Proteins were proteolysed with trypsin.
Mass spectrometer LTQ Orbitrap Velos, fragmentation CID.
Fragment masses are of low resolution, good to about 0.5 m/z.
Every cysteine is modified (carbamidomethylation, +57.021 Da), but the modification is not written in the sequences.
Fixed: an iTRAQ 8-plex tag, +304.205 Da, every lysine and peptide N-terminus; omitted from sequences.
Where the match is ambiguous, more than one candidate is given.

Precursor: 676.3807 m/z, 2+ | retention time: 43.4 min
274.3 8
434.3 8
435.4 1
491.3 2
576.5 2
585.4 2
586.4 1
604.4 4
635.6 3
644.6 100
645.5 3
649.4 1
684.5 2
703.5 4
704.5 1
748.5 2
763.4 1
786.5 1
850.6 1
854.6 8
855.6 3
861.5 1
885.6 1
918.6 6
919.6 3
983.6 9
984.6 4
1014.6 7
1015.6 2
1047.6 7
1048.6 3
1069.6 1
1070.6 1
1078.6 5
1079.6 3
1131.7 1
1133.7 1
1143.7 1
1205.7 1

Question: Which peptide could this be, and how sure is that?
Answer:
  EGLVM[Oxidation]VEVR - 0.99

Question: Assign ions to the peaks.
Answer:
y2	274.3
b1	434.3
b1 isotope	435.4
b2	491.3
b3	604.4
b4	703.5
b4 isotope	704.5
b5	850.6
y8	918.6
y8 isotope	919.6
b7	1078.6
b7 isotope	1079.6

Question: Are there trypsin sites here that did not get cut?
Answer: Missed cleavages: none.

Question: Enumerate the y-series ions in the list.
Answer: y2 and y8.